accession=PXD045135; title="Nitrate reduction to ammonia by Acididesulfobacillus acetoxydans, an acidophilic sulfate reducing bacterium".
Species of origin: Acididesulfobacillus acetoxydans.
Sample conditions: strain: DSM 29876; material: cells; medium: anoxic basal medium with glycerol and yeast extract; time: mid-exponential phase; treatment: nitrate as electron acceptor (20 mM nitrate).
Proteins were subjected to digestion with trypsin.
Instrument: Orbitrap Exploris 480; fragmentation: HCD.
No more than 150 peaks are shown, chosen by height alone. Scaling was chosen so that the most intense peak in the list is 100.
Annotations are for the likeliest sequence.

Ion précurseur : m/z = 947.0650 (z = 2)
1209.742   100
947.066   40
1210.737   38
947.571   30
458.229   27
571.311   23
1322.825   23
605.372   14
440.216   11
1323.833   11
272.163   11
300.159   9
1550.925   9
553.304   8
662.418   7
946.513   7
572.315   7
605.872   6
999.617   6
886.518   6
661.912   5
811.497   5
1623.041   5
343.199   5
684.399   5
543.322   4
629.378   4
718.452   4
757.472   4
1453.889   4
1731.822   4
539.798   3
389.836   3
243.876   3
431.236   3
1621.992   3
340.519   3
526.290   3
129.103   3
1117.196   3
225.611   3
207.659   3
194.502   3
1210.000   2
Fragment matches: 272.163 = b3, 300.159 = internal IAD, 343.199 = b4, 431.236 = y4, 440.216 = b5-H2O, 458.229 = b5, 553.304 = b6-H2O, 571.311 = b6, 572.315 = b6 13C, 605.372 = y11 2+, 605.872 = y11 2+ 13C, 629.378 = y6, 661.912 = y12 2+, 662.418 = y12 2+ 13C, 684.399 = b7, 718.452 = y13 2+, 757.472 = y7, 811.497 = y15 2+, 886.518 = y8, 947.066 = p 2+, 947.571 = p 2+ 13C, 999.617 = y9, 1209.742 = y11, 1210.737 = y11 13C, 1322.825 = y12, 1323.833 = y12 13C, 1550.925 = y14, 1621.992 = y15
Proposed sequence: SAIADILPILEKVVQAGR (very strong)
Modifications: none
Formula: C85H149N23O25
Monoisotopic mass: 1892.1095 Da
Cleavages seen: 10 of 17
Protein match: Chaperonin GroEL (groEL, A0A8S0XW11)
Observed mass: 1892.115 Da
Peptide ends: one end was not made by the enzyme
Order not fixed by the main ion series: S1-I3, P8-I9, Q15-R18